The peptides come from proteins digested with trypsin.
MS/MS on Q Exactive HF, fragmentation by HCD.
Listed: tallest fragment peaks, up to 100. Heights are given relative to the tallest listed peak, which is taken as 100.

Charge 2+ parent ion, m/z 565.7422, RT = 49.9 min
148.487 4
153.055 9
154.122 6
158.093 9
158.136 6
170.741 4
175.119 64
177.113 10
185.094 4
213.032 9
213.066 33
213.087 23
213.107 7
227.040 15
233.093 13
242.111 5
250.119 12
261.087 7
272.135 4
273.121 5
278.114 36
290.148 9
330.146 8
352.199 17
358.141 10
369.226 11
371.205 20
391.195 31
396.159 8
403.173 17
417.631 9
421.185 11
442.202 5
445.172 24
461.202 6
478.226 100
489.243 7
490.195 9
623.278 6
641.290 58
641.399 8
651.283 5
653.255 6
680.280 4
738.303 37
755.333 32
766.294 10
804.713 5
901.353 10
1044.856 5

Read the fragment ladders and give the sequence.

Precursor at m/z 565.7422 and 2+, hence neutral mass 1129.470 Da.

y ions, from the C-terminus, starting at water plus a proton (19.018):
y1 175.119: +156.101 = R
y2 290.148: +115.029 = D
y3 391.195: +101.047 = T
y4 478.226: +87.031 = S
y5 641.290: +163.064 = Y
y6 755.333: +114.043 = N
Intact peptide (MH+) less the final y ion: 375.14 = a gap (residues unknown)

b-ion series, N-terminus onward, starting at 1.007 (a proton):
b2 213.087: +212.080 = a gap that fits D + P (order open)
b4 490.195: +277.108 = a gap that fits N + Y (order open)
b5 653.255: +163.060 = Y

From b 213.087, y 755.333 and the neutral mass: 163.06 = Y

These singly charged ions give only part of the sequence: {212.080}YNYSTDR.

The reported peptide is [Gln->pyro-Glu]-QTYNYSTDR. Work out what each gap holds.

212.080 Da is [Gln->pyro-Glu]-QT, whose residues add up to 212.080.
Whole peptide: calculated 1129.468 Da, measured 1129.470.

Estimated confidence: very high
Peak assignments: {"y1": 175.119, "y2": 290.148, "y3": 391.195, "y4": 478.226, "y5": 641.290, "y6": 755.333, "b2": 213.087, "b4": 490.195, "b5": 653.255, "y1-NH3": 158.093, "y2-H2O": 272.135, "y2-NH3": 273.121, "y4-NH3": 461.202, "y5-H2O": 623.278, "y6-NH3": 738.303, "b3-H2O": 358.141, "a2": 185.094, "internal YN-CO": 250.119, "internal YN": 278.114}